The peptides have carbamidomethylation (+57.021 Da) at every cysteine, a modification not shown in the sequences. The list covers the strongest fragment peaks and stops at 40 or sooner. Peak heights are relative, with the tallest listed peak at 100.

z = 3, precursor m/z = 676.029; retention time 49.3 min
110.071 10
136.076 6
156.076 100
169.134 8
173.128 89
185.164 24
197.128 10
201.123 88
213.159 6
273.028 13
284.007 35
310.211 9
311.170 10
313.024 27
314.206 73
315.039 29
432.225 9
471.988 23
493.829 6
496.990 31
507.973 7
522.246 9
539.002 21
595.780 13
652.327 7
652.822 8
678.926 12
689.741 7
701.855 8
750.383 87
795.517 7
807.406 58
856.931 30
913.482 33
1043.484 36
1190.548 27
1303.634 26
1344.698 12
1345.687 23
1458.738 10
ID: SLLVNPVLFPNREDYIH - 0.99
Modifications: none | Elemental formula: C94H144N24O26 | Matched intensity: 75% | Cleavages seen: 10 of 16 | Source protein: Transmembrane protein 70, mitochondrial (TMEM70, Q9BUB7) | Location: 218-234 | Species: Homo sapiens | Order taken from the database: S1-L2, P10-D14, Y15-I16
Identified fragments:
  110.071 Imm-H
  136.076 Imm-Y
  156.076 y1
  169.134 internal-PV-28
  173.128 a2
  185.164 internal-LV-28
  197.128 internal-PV
  201.123 b2
  213.159 internal-LV
  310.211 internal-PVL
  311.170 internal-VNP
  314.206 b3
  432.225 y3
  522.246 y8^2+
  595.780 y9^2+
  652.327 y10^2+
  652.822 y10^2+ M+1
  701.855 y11^2+
  750.383 y12^2+
  807.406 y13^2+
  856.931 y14^2+
  913.482 y15^2+
  1043.484 y8
  1190.548 y9
  1303.634 y10

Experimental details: The specimen is from Homo sapiens. Fragment ions were generated by HCD.